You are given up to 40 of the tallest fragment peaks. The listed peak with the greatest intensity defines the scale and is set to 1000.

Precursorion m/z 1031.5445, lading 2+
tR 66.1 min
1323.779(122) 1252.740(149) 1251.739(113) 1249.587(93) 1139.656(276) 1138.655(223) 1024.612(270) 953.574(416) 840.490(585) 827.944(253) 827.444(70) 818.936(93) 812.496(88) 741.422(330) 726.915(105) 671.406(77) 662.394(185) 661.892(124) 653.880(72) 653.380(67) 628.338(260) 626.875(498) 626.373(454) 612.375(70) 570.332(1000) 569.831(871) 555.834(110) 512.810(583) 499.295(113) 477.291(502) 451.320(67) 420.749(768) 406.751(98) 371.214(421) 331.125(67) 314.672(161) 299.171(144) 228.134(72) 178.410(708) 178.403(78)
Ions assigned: 228.134 -> int AGV, 299.171 -> int LAN, 331.125 -> int SDAG, 499.295 -> b2, 569.831 -> b8++, 570.332 -> b8++ iso1, 626.373 -> b9++, 626.875 -> b9++ iso1, 628.338 -> b3, 653.380 -> b10-NH3++, 653.880 -> b10-NH3++ iso1, 661.892 -> b10++, 662.394 -> b10++ iso1, 741.422 -> b4, 812.496 -> a5, 818.936 -> b13-NH3++, 827.444 -> b13++, 840.490 -> b5, 953.574 -> b6, 1024.612 -> b7, 1138.655 -> b8, 1139.656 -> b8 iso1, 1251.739 -> b9, 1252.740 -> b9 iso1
Candidate: [TMTpro]-GHELVLANIAESDAGVY (high, 99%)
Chemical formula: C85[13C]7H145N21[15N]2O30 | Error: +2.0 ppm | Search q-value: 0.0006 | Protein: Inactive tyrosine-protein kinase 7 (PTK7, Q13308) | Residues: 373-389 | Observed mass: 2061.074 Da | Cleavage: one end was not made by the enzyme | Order not shown by the fragments: G1-H2, E11-D13, A14-Y17

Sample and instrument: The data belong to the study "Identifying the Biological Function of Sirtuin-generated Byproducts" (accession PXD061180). Material from Homo sapiens was analysed. Conditions of this sample: strain: HCT116; material: cell lysate; extract: soluble fraction after 48-58 °C heat gradient; multiplexed treatments: water control, O-acetyl-ADP-ribose, ADP-ribose, nicotinamide, NAD, AMP (1 mM each). The digest was prepared with trypsin. For these measurements the instrument was Orbitrap Fusion Lumos and fragmentation was done by HCD.